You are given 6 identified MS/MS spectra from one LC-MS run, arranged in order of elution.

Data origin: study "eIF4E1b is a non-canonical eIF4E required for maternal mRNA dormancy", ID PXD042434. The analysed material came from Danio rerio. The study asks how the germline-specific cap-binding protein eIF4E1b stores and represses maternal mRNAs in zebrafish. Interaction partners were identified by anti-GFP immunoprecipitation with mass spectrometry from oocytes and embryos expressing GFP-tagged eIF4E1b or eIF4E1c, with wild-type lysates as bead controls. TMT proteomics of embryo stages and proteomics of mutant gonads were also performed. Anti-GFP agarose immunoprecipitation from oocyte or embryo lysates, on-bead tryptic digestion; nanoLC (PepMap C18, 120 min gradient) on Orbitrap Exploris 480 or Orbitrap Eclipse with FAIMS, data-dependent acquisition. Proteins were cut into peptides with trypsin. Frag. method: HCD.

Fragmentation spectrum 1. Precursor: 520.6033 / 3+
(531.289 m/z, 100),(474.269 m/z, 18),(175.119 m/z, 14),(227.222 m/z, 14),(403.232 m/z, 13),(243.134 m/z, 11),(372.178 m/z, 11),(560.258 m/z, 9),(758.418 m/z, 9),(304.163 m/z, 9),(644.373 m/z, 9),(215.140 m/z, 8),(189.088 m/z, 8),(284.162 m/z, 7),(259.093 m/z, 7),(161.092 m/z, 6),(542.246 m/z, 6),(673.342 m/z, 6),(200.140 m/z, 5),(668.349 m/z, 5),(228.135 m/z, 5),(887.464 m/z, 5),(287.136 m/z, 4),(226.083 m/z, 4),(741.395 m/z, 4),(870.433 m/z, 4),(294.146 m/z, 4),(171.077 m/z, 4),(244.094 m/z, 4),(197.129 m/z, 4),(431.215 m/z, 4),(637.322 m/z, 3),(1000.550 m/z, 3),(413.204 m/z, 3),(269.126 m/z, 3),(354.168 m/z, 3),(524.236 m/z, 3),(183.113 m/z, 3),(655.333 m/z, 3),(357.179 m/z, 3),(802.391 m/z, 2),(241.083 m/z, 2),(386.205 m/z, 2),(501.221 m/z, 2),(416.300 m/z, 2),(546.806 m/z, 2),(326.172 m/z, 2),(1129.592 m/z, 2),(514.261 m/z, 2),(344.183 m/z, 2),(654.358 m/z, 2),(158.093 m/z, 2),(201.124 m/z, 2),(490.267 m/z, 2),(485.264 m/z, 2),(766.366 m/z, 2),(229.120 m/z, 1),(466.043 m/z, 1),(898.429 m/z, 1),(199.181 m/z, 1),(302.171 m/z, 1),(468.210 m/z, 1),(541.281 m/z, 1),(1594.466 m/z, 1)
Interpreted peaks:
175.12 → y1 +R
304.16 → y2 +E
403.23 → y3 +V
474.27 → y4 +A
531.29 → y5 +G
644.37 → y6 +I
758.42 → y7 +N
887.46 → y8 +E
1000.55 → y9 +I
1129.59 → y10 +E
189.09 → b2 +ST
302.17 → b3 +L
431.22 → b4 +E
560.26 → b5 +E
673.34 → b6 +I
802.39 → b7 +E
158.09 → y1-17
287.14 → y2-17
386.21 → y3-17
514.26 → y5-17
741.40 → y7-17
870.43 → y8-17
171.08 → b2-18
284.16 → b3-18
413.20 → b4-18
542.25 → b5-18
655.33 → b6-18
161.09 → a2
197.13 → internal TL-18
200.14 → internal NI-28
201.12 → internal VE-28
215.14 → internal TL
226.08 → internal EN-18
228.14 → internal NI
229.12 → internal VE
241.08 → internal EE-18
243.13 → internal LE
244.09 → internal EN
259.09 → internal EE
326.17 → internal TLE-18
344.18 → internal TLE
354.17 → internal LEE-18
357.18 → internal IEN
372.18 → internal LEE
485.26 → internal LEEI
501.22 → internal EEIE
First choice: STLEEIENIGAVER
Est. probability: 0.99
Mods: none
Theoretical neutral mass: 1558.7839 Da
From protein: Proline-, glutamic acid- and leucine-rich protein 1 (pelp1, A0AA52KV99)
Taxon: Danio rerio
Residues the ladder does not order: S1-T2

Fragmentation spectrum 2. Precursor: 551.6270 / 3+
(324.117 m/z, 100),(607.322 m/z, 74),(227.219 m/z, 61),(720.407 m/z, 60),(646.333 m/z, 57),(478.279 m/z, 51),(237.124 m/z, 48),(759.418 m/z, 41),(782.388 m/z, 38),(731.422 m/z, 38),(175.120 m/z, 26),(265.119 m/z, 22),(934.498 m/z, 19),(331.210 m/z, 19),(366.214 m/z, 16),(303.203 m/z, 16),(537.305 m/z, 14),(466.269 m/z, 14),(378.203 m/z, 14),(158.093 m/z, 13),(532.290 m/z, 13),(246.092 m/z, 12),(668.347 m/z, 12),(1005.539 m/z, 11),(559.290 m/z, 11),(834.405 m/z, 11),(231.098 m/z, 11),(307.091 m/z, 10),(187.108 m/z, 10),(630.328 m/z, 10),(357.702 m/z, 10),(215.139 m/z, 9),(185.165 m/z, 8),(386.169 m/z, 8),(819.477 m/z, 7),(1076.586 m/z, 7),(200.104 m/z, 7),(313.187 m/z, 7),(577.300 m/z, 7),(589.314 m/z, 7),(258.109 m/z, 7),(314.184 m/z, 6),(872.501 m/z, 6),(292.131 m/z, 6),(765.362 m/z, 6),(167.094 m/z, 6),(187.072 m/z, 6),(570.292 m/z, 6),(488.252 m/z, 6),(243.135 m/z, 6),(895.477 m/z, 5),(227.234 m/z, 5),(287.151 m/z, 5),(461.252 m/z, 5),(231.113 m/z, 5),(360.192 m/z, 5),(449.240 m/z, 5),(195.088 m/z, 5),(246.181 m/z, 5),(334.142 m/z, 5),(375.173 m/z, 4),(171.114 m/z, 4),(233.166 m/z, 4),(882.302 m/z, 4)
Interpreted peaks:
175.12 → y1 +R
331.21 → y3 +GV
478.28 → y4 +F
607.32 → y5 +E
720.41 → y6 +I
819.48 → y7 +V
934.50 → y8 +D
1005.54 → y9 +A
1076.59 → y10 +A
265.12 → b2 +TY
378.20 → b3 +L
449.24 → b4 +A
577.30 → b6 +GA
834.41 → b9 +AAD
158.09 → y1-17
314.18 → y3-17
461.25 → y4-17
589.31 → y5-18
360.19 → b3-18
488.25 → b5-18
559.29 → b6-18
630.33 → b7-18
237.12 → a2
187.07 → internal AD
200.10 → internal AGA
215.14 → internal IE-28
243.14 → internal IE
258.11 → internal AAD
313.19 → internal LAGA
334.14 → internal EFG
First choice: TYLAGAAADVIEFGVR
Est. probability: 0.99
Mods: none
Theoretical neutral mass: 1651.8570 Da
From protein: Vitellogenin 7 precursor (vtg7, A3KMS4)
Taxon: Danio rerio
Residues the ladder does not order: T1-Y2, G5-A6, G14-V15
Probably co-isolated: FRLDNLLNMAYGVK/3 at m/z 551.97, with y2 246.18, y3 303.20, y4 466.27, b4 532.29, y5 537.31, b5 646.33, y6 668.35, b6 759.42, y7 782.39, b7 872.50, y8 895.48

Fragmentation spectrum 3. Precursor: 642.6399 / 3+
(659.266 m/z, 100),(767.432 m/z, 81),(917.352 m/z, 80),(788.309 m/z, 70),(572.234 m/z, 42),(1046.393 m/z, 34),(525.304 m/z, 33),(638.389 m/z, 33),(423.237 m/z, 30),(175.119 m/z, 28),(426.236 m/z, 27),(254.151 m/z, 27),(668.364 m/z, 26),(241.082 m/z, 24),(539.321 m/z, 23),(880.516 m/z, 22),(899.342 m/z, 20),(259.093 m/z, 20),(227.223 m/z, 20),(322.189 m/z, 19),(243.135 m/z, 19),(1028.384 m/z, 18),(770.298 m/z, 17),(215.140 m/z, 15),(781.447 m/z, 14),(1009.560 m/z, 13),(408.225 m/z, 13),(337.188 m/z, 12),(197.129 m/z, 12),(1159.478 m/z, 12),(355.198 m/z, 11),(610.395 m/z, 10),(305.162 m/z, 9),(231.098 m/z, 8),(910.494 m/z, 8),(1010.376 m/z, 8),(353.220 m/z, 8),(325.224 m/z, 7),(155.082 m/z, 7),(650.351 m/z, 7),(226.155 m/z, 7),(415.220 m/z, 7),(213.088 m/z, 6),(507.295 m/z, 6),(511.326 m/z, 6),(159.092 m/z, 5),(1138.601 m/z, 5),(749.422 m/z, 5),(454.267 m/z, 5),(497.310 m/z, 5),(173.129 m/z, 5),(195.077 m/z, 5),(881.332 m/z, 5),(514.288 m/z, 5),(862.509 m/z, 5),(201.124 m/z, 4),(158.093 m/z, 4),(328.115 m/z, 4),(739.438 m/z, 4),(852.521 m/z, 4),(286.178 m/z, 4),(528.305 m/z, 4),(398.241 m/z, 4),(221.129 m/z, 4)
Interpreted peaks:
175.12 → y1 +R
322.19 → y2 +F
423.24 → y3 +T
572.23 → y4 +C[+45.9877]
659.27 → y5 +S
788.31 → y6 +E
917.35 → y7 +E
1046.39 → y8 +E
1159.48 → y9 +L
197.13 → b2 +VP
254.15 → b3 +G
353.22 → b4 +V
454.27 → b5 +T
525.30 → b6 +A
638.39 → b7 +I
767.43 → b8 +E
880.52 → b9 +L
1009.56 → b10 +E
1138.60 → b11 +E
158.09 → y1-17
305.16 → y2-17
770.30 → y6-18
899.34 → y7-18
1028.38 → y8-18
507.30 → b6-18
749.42 → b8-18
862.51 → b9-18
226.16 → a3
325.22 → a4
497.31 → a6
610.40 → a7
739.44 → a8
852.52 → a9
155.08 → internal PG
173.13 → internal VT-28
201.12 → internal VT
215.14 → internal IE-28
231.10 → internal EE-28
241.08 → internal EE-18
243.14 → internal IE
259.09 → internal EE
286.18 → internal TAI
355.20 → internal PGVT
415.22 → internal TAIE
426.24 → internal PGVTA
539.32 → internal PGVTAI
First choice: VPGVTAIELEEESC[+45.9877]TFR
Est. probability: 0.90
From protein: Fragile X mental retardation syndrome-related protein 2 (fxr2, Q6NY99)
Taxon: Danio rerio

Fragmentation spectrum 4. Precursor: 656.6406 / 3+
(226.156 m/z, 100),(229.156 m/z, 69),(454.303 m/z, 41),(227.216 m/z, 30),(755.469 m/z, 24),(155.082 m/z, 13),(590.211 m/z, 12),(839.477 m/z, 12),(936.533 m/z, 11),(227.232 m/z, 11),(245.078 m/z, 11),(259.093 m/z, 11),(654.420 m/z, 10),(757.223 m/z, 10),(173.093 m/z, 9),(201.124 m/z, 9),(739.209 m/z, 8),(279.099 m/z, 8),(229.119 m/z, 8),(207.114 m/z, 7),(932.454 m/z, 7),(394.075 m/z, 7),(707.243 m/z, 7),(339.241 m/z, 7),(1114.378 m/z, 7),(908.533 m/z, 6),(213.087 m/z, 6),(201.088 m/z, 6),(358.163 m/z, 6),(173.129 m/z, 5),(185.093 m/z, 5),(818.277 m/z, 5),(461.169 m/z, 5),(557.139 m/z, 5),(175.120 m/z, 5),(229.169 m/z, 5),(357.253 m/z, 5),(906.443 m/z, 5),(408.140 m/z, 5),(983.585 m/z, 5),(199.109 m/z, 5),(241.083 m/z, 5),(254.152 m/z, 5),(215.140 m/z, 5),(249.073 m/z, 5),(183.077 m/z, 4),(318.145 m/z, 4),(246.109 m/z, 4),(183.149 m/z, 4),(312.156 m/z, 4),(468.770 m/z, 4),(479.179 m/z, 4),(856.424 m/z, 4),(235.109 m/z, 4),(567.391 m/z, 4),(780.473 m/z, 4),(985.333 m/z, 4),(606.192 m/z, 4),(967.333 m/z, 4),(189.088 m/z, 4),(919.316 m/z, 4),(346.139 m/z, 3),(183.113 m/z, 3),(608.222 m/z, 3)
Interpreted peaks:
229.16 → y2 +PI
357.25 → y3 +K
454.30 → y4 +P
567.39 → y5 +L
654.42 → y6 +S
755.47 → y7 +T
983.59 → y9 +EV
201.09 → b2 +EA
479.18 → b4 +YD
608.22 → b5 +E
757.22 → b6 +C[+45.9877]
985.33 → b8 +VE
1114.38 → b9 +E
339.24 → y3-18
183.08 → b2-18
346.14 → b3-18
461.17 → b4-18
590.21 → b5-18
739.21 → b6-18
967.33 → b8-18
173.09 → a2
358.16 → internal VEE
394.08 → internal DEC[+45.9877]
408.14 → internal YDE
557.14 → internal YDEC[+45.9877]
First choice: EAYDEC[+45.9877]VEEVTSLPKPI
Est. probability: 0.90
From protein: H/ACA ribonucleoprotein complex subunit 2-like protein (nhp2, Q6PBV6)
Taxon: Danio rerio

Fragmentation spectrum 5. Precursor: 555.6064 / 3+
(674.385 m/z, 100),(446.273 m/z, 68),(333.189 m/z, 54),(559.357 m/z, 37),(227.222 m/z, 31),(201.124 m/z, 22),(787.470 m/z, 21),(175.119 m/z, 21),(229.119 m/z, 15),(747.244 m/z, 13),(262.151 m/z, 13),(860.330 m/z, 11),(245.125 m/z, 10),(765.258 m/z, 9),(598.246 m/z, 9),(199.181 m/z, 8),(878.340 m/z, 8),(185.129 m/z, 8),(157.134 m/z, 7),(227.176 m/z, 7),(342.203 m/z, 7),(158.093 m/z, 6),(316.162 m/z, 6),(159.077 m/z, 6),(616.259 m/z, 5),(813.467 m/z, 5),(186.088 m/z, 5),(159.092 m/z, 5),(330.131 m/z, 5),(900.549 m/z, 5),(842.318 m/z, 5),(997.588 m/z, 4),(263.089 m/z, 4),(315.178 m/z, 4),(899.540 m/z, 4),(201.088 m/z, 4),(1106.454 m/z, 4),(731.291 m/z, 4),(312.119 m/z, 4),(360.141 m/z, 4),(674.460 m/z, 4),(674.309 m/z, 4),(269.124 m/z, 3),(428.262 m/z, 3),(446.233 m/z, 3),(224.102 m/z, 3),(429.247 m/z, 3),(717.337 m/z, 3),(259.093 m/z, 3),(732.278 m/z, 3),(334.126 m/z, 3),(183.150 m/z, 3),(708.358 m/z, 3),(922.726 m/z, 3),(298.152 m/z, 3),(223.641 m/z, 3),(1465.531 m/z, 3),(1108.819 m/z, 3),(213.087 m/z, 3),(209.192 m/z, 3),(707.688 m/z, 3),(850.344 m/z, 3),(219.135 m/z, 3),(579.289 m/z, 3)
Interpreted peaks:
175.12 → y1 +R
262.15 → y2 +S
333.19 → y3 +A
446.27 → y4 +L
223.64 → y4^2+
559.36 → y5 +I
674.39 → y6 +D
787.47 → y7 +I
900.55 → y8 +L
186.09 → b3 +GAG
616.26 → b7
765.26 → b8 +C[+45.9877]
878.34 → b9 +L
1106.45 → b11 +ID
245.13 → y2-17
315.18 → y3-18
316.16 → y3-17
428.26 → y4-18
429.25 → y4-17
269.12 → b4-18
598.25 → b7-18
747.24 → b8-18
860.33 → b9-18
158.09 → a3
850.34 → a9
157.13 → internal LA-28
159.08 → internal GT
185.13 → internal LA
199.18 → internal LI-28
201.09 → internal EA
201.12 → internal ID-28
227.18 → internal LI
229.12 → internal ID
259.09 → internal EE
263.09 → internal C[+45.9877]L
312.12 → internal EEA-18
330.13 → internal EEA
334.13 → internal AC[+45.9877]L
342.20 → internal LID
360.14 → internal TEE
First choice: GAGTEEAC[+45.9877]LIDILASR
Est. probability: 0.90
From protein: Annexin A4 isoform X1 (anxa4, A0AC58GJ28)
Taxon: Danio rerio

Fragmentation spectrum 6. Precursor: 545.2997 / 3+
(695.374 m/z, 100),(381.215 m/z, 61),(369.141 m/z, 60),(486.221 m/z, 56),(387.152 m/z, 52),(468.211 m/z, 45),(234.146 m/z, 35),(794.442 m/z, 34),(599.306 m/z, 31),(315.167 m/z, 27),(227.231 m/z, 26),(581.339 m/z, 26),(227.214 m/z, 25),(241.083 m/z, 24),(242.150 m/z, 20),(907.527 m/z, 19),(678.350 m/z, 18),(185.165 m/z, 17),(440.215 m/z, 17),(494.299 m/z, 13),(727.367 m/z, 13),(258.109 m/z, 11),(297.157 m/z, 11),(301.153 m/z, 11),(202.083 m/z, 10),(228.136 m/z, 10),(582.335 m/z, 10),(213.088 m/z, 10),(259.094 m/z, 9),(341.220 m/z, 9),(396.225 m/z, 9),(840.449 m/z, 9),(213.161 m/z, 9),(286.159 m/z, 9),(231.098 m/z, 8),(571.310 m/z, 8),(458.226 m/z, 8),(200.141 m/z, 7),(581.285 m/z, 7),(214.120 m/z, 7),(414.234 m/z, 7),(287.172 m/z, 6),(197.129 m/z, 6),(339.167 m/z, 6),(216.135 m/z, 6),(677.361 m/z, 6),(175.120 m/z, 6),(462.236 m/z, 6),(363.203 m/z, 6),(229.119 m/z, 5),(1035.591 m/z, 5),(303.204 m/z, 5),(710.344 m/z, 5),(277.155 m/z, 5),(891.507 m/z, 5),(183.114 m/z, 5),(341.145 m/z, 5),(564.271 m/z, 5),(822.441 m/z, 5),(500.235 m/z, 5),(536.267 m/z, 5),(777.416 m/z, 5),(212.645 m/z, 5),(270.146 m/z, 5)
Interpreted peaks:
234.15 → y2 +SK
381.22 → y3 +F
494.30 → y4 +I
695.37 → y6 +NS
794.44 → y7 +V
907.53 → y8 +L
1035.59 → y9 +Q
259.09 → b2 +EE
387.15 → b3 +Q
486.22 → b4 +V
599.31 → b5 +I
727.37 → b6 +Q
840.45 → b7 +L
216.14 → y2-18
363.20 → y3-18
677.36 → y6-18
678.35 → y6-17
777.42 → y7-17
241.08 → b2-18
369.14 → b3-18
468.21 → b4-18
710.34 → b6-17
822.44 → b7-18
231.10 → a2
458.23 → a4
571.31 → a5
185.17 → internal VI-28
200.14 → internal QV-28
202.08 → internal NS
213.16 → internal VI
214.12 → internal VN
228.14 → internal QV
242.15 → internal IQ
258.11 → internal EQ
297.16 → internal NSI-18
301.15 → internal VNS
315.17 → internal NSI
341.22 → internal QVI
414.23 → internal LVNS
462.24 → internal NSIF
First choice: EEQVIQLVNSIFSK
Est. probability: 0.99
Mods: none
Theoretical neutral mass: 1632.8723 Da
From protein: Dolichyl-diphosphooligosaccharide--protein glycosyltransferase subunit 2 isoform X1 (rpn2, A0AC58GPH3)
Taxon: Danio rerio
Residues the ladder does not order: N9-S10, S13-K14